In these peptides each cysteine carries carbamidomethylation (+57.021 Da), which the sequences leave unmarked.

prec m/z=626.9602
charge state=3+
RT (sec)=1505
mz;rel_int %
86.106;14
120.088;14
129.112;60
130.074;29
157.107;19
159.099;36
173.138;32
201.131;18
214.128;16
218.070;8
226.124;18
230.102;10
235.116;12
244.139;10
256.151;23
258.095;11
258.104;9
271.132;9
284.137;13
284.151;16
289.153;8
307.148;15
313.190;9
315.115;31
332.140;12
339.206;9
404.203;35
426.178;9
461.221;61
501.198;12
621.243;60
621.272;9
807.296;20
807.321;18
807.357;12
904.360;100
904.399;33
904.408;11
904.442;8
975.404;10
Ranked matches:
1. GVSLVDFWAPWCGPCK	0.99
PTMs: only the fixed ones | Formula: C87H123N21O22S2 | Monoisotopic mass: 1877.8593 Da | Intensity explained: 38% | Organism: Helicobacter pylori
Explained peaks: 461.221 y4 | 621.243 y5 | 404.203 y3 | 904.399 y7 | 315.115 int. CGP | 226.124 b3-H2O | 807.321 y6 | 307.148 y2 | 501.198 int. PWCG | 975.404 y8 | 244.139 b3 | 339.206 b4-H2O | 621.272 parent-NH3³⁺ | 904.442 b8

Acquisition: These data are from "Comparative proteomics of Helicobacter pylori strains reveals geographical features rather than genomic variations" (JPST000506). The peptides come from proteins digested with trypsin.